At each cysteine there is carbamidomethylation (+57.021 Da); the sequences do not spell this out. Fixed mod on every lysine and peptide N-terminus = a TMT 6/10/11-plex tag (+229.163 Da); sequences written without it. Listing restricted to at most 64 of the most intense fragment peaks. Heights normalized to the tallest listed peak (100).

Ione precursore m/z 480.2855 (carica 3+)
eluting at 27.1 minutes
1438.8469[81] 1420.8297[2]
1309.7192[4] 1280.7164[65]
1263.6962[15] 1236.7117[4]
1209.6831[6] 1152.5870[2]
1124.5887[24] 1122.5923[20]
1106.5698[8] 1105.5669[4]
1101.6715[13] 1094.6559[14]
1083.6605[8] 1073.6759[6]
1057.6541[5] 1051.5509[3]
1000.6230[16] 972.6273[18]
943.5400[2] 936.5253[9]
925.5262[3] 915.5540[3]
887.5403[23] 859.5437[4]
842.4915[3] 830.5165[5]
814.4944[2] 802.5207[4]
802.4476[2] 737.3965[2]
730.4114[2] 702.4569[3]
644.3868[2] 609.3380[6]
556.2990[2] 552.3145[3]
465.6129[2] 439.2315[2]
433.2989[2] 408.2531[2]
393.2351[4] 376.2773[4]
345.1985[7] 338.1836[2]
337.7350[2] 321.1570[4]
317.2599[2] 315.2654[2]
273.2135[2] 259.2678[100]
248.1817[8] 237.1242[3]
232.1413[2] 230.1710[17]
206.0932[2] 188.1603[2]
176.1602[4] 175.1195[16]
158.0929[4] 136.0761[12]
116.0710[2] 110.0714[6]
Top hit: DKQGLTYR
Probability: 99%
Calculated monoisotopic mass: 1437.8346 Da | Explained intensity: 44% | Backbone bonds with an ion: 7 of 7 | Precursor neutral mass: 1437.835 Da
Interpreted peaks:
1438.8469[81] [prec] 1420.8297[2] [?]
1309.7192[4] [?] 1280.7164[65] [?]
1263.6962[15] [?] 1236.7117[4] [?]
1209.6831[6] [?] 1152.5870[2] [?]
1124.5887[24] [?] 1122.5923[20] [?]
1106.5698[8] [?] 1105.5669[4] [?]
1101.6715[13] [b6] 1094.6559[14] [y7]
1083.6605[8] [b6-18] 1073.6759[6] [a6]
1057.6541[5] [?] 1051.5509[3] [?]
1000.6230[16] [b5] 972.6273[18] [a5]
943.5400[2] [?] 936.5253[9] [?]
925.5262[3] [?] 915.5540[3] [?]
887.5403[23] [b4] 859.5437[4] [a4]
842.4915[3] [?] 830.5165[5] [b3]
814.4944[2] [?] 802.5207[4] [a3]
802.4476[2] [?] 737.3965[2] [y6]
730.4114[2] [?] 702.4569[3] [b2]
644.3868[2] [?] 609.3380[6] [y5]
556.2990[2] [?] 552.3145[3] [y4]
465.6129[2] [?] 439.2315[2] [y3]
433.2989[2] [?] 408.2531[2] [?]
393.2351[4] [?] 376.2773[4] [?]
345.1985[7] [b1] 338.1836[2] [y2]
337.7350[2] [?] 321.1570[4] [y2-17]
317.2599[2] [?] 315.2654[2] [?]
273.2135[2] [?] 259.2678[100] [?]
248.1817[8] [?] 237.1242[3] [?]
232.1413[2] [?] 230.1710[17] [tag ion]
206.0932[2] [?] 188.1603[2] [?]
176.1602[4] [?] 175.1195[16] [y1]
158.0929[4] [y1-17] 136.0761[12] [imm(Y)]
116.0710[2] [?] 110.0714[6] [?]

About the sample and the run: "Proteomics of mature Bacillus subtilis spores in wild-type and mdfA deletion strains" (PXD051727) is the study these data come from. Species sampled: Bacillus subtilis PY79. Protein digestion was performed with trypsin. Analysis was carried out on Orbitrap Fusion.